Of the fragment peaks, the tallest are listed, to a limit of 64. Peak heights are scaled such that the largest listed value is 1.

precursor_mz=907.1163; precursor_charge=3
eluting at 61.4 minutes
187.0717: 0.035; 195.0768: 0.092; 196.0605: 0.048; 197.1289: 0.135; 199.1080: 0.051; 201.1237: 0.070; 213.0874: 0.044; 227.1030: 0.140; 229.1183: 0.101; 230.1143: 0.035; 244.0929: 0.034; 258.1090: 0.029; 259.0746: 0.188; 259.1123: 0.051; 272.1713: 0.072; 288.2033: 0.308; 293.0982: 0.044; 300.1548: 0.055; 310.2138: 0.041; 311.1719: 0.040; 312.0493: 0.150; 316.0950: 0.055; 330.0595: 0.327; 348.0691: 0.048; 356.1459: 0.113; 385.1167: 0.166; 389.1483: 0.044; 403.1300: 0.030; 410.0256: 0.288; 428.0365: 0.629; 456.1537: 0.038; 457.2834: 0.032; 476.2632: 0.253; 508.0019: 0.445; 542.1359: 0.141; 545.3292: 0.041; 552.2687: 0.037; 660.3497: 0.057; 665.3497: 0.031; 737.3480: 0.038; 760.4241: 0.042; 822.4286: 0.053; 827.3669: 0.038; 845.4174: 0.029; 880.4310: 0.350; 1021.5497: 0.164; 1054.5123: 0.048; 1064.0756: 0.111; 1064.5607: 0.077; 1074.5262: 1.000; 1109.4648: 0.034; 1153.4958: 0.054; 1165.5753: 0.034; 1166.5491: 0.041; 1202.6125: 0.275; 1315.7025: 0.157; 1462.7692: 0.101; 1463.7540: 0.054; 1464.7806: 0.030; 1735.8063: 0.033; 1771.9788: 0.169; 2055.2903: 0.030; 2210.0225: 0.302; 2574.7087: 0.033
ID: EM(ox)GSATPEEPVLFIKPETALC(cam)DLR
Assignment confidence: high, 85%
Other contenders: none of these (very low, 15%)
Elemental formula: C118H191N29O40S2 | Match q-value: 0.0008 | Residues whose order the peaks leave open: E1-E9, P10-L12, P16-D22, L23-R24
Fragment ions: b2-CH4SO+ at 213.09, b2-H2O+ at 259.07, y2+ at 288.20, int(PVL) at 310.21, b3-H2O+ at 316.10, int(PEE) at 356.15, int(LC(cam)D) at 389.15, b4-H2O+ at 403.13, int(PVLF) at 457.28, int(PEEPV) at 552.27, int(PEEPVL) at 665.35, y9+ at 1074.53, y10+ at 1202.61, y11+ at 1315.70, y12+ at 1462.77, y15+ at 1771.98

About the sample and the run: The enzyme used for digestion was trypsin.